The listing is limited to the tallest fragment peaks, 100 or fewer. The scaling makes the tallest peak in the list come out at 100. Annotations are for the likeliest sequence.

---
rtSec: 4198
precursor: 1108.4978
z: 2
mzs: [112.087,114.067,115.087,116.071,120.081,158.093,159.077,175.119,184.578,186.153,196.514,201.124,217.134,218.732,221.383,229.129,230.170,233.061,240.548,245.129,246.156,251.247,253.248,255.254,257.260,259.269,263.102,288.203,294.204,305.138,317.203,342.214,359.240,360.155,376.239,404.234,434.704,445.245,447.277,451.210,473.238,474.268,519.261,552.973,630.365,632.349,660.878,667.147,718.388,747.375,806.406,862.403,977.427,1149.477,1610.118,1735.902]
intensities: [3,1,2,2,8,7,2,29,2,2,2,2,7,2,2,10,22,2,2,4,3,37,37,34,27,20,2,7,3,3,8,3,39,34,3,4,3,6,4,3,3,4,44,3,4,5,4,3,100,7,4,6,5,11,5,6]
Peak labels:
112.087 → R-NH3 immonium
120.081 → F immonium
158.093 → y1-NH3
175.119 → y1
217.134 → internal-PF-CO
229.129 → y2-NH3
230.170 → tag ion
245.129 → internal-PF
246.156 → y2
263.102 → internal-DF
317.203 → b1
342.214 → y3-NH3
359.240 → y3
360.155 → internal-DPF
376.239 → a2
404.234 → b2
473.238 → internal-PFDI
474.268 → y4
519.261 → b3
632.349 → b4
718.388 → y6
747.375 → b5
862.403 → b6
977.427 → b7
1149.477 → b9
Likeliest peptide: [+229.1629]-SSDIDDDGDFSDPFDIAR
Probability: 0.99
Not ruled out: nothing close
Formula: C91[13C]4H139N22[15N]O38
Theoretical neutral mass: 2214.9756 Da
Mass error: +2.5 ppm
Share of listed intensity explained: 61%
Precursor neutral mass: 2214.981 Da

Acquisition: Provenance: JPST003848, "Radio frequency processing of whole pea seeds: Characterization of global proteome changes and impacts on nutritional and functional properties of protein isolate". Taxonomy: Lathyrus oleraceus subsp. oleraceus. Cleaved with trypsin. Which instrument? Q Exactive.